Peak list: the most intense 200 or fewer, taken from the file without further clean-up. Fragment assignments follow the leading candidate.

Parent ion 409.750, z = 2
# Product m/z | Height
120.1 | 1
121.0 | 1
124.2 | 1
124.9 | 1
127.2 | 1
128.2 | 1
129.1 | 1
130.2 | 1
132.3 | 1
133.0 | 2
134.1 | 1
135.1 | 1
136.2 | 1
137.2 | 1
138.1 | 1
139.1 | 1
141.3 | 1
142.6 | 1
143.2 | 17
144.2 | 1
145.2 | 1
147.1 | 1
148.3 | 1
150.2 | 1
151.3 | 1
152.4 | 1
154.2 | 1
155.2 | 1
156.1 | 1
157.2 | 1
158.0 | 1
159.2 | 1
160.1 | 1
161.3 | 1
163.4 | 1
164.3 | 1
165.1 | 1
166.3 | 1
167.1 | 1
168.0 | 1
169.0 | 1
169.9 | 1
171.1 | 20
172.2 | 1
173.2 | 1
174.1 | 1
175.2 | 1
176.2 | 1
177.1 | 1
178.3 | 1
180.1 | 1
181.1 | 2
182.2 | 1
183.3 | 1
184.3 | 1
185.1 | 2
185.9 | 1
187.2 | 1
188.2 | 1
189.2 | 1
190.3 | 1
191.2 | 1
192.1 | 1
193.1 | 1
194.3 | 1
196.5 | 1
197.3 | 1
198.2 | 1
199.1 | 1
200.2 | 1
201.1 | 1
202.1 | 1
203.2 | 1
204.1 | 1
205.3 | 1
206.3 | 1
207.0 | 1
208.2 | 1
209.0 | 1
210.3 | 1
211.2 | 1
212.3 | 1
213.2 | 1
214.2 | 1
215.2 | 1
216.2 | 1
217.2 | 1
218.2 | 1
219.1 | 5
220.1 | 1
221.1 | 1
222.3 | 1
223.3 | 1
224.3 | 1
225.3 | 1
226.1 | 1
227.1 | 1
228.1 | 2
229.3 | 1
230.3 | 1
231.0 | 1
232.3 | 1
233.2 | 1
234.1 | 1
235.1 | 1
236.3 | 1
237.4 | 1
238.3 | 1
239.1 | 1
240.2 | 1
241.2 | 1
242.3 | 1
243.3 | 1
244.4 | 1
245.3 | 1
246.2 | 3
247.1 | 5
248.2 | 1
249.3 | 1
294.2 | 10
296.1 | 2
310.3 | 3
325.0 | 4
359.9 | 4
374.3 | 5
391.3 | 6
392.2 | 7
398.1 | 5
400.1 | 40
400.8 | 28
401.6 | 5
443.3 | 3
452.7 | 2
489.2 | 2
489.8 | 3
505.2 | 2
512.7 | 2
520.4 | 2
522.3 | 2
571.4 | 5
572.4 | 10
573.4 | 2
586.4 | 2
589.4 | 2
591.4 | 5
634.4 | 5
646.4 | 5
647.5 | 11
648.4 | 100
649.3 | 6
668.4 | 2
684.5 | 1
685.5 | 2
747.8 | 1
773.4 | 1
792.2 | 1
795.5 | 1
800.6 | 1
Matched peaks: 591.4 y5; 648.4 y6 +G; 374.3 y7++ +V; 171.1 b2 +AV; 668.4 b7; 143.2 a2; 400.8 parent-H2O++; 649.3 y6 iso1
What it could be:
1. AVGPEITK[Label:2H(4)] (95%)
Calculated monoisotopic mass: 817.4847 Da
Matched intensity: 47%
Bond coverage: 4 of 7
From protein: Serine/threonine-protein phosphatase 2A 65 kDa regulatory subunit A alpha isoform (PPP2R1A, P30153)
Residues: 273-280
Taxon: Homo sapiens
Observed mass: 817.485 Da
Residues the ladder does not order: P4-T7

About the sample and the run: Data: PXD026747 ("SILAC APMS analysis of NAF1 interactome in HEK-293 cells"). Sample organism: Homo sapiens. Affinity purification of GFP-tagged H/ACA RNP proteins (NAF1, NHP2, GAR1) from inducible HEK293 cells with SILAC labelling against control cells without the tagged protein. The aim is to map the interactome and the assembly intermediates of box H/ACA RNPs. Enzymatic digestion was performed using trypsin. The instrument was LTQ Orbitrap Elite. Low-resolution MS/MS; allow 0.5 m/z on fragment masses.